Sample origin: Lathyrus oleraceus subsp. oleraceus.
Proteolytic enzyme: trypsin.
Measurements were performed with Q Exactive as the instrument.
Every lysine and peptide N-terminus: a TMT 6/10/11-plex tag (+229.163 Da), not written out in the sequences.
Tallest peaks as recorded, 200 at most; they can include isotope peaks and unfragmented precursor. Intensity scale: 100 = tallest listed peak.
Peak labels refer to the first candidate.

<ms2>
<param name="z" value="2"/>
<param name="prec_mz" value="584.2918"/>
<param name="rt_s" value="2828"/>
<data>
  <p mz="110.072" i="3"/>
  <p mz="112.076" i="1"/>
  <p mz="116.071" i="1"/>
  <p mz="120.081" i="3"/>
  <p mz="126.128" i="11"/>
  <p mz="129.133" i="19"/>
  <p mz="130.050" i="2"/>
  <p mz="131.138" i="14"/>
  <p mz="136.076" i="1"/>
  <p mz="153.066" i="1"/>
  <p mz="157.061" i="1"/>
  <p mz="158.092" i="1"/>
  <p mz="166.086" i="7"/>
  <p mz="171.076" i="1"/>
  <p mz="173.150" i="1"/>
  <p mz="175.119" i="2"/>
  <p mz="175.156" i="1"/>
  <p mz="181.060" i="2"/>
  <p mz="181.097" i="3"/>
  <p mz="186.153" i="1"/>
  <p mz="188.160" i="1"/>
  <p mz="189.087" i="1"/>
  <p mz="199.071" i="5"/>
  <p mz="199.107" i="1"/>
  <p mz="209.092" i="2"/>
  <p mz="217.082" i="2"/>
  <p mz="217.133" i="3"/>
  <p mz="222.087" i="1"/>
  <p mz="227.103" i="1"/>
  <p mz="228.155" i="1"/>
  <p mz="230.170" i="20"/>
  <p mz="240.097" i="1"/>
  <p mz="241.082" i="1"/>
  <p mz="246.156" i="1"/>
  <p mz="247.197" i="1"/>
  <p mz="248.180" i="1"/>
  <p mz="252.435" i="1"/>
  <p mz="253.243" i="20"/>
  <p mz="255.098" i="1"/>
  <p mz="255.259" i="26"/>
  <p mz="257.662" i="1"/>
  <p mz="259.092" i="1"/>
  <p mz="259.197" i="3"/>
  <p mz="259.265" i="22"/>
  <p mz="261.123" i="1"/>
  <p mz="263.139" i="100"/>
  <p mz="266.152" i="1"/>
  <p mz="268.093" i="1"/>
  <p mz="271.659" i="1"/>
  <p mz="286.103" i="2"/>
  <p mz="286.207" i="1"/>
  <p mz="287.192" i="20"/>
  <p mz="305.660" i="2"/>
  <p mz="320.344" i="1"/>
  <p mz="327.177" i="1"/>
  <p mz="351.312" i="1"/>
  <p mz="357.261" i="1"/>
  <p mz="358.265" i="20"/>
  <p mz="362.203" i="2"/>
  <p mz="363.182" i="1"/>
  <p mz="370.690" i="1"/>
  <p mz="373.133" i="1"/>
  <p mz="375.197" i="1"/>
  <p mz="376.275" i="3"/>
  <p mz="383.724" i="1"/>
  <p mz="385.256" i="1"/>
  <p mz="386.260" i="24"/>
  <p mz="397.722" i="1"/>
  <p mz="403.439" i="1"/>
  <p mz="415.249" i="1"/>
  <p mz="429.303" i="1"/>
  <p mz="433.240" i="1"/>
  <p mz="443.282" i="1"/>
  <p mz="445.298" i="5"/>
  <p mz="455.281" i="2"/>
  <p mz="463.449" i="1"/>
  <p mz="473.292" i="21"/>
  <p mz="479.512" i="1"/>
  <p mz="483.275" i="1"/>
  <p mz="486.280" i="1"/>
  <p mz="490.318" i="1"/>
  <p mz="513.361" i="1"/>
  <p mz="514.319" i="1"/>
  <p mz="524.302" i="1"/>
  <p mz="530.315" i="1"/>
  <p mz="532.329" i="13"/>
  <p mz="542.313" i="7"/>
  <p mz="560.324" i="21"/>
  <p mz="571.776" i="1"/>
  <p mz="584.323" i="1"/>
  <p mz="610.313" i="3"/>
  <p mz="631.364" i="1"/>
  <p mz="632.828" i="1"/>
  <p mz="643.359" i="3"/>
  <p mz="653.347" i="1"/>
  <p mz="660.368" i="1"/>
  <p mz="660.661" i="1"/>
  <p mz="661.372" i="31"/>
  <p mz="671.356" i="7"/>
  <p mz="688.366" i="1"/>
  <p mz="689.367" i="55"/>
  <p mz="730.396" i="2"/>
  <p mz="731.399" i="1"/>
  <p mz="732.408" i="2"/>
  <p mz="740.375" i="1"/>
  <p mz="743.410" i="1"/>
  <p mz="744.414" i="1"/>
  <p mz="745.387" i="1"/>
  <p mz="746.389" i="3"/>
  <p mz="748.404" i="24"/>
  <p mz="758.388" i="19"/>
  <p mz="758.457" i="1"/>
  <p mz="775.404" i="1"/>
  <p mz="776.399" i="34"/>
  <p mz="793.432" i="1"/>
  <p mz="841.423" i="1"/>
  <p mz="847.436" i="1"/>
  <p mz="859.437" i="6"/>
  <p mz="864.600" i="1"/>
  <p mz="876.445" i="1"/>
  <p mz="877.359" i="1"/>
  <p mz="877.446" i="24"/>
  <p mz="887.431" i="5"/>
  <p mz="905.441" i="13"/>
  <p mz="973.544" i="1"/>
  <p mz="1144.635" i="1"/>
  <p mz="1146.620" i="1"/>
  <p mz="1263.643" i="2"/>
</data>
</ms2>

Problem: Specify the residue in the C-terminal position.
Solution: F = phenylalanine.

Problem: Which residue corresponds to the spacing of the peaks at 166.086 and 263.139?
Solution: Observed 97.053, residue mass 97.053, matched to proline (P).

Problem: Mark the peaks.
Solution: 166.086 (y1), 263.139 (y2), 287.192 (b1), 386.260 (b2), 473.292 (b3), 560.324 (b4), 689.367 (b5), 776.399 (b6), 905.441 (b7), 455.281 (b3-H2O), 542.313 (b4-H2O), 671.356 (b5-H2O), 758.388 (b6-H2O), 887.431 (b7-H2O), 259.197 (a1), 358.265 (a2), 445.298 (a3), 532.329 (a4), 661.372 (a5), 748.404 (a6), 877.446 (a7), 189.087 (internal SE-CO), 199.071 (internal SE-H2O), 199.107 (internal EP-CO), 209.092 (internal EP-H2O), 217.082 (internal SE), 227.103 (internal EP), 120.081 (imm F), 230.170 (intact tag), 126.128 (tag reporter), 129.133 (tag reporter), 131.138 (tag reporter)

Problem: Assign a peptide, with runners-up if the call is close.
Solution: GVSSESEPF, firm, 99%

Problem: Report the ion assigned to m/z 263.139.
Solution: m/z 263.139 represents y2, namely the last 2 residues (PF), charge 1+.